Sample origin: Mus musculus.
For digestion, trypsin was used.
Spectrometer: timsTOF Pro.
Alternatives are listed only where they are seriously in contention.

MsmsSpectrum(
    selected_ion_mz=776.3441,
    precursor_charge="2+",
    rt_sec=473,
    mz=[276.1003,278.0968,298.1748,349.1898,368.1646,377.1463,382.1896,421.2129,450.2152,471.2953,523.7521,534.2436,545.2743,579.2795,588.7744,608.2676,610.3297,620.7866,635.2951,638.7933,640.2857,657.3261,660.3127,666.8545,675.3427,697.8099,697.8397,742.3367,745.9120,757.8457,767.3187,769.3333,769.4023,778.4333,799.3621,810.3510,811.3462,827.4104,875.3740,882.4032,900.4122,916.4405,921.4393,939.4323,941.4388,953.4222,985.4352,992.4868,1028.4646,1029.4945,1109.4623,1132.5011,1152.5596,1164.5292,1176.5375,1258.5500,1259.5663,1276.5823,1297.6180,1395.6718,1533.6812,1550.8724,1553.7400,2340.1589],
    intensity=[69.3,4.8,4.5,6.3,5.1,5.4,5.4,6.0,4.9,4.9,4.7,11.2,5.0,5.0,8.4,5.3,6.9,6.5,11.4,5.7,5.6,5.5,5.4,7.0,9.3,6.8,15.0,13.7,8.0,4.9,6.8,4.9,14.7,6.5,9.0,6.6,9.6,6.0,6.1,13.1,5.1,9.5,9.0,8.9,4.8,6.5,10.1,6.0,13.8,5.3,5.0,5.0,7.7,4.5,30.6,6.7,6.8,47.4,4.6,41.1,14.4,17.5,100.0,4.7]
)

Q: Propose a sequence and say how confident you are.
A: KYESAYGTQFTPC[Carbamidomethyl] (0.99)

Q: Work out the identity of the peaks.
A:
- 276.1003: y2
- 377.1463: y3
- 421.2129: b3
- 579.2795: b5
- 638.7933: b11^2+
- 742.3367: b6
- 799.3621: b7
- 810.3510: y7
- 882.4032: b8-18
- 900.4122: b8
- 1028.4646: b9
- 1258.5500: b11-18
- 1259.5663: b11-17
- 1276.5823: b11

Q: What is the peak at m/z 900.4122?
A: Identity of m/z 900.4122: b8 - the first 8 residues (KYESAYGT), charge 1+.

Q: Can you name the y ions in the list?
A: y2, y3 and y7.

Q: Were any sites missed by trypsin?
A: 1 found, after K1.

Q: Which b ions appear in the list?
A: b3, b5, b6, b7, b8, b9 and b11.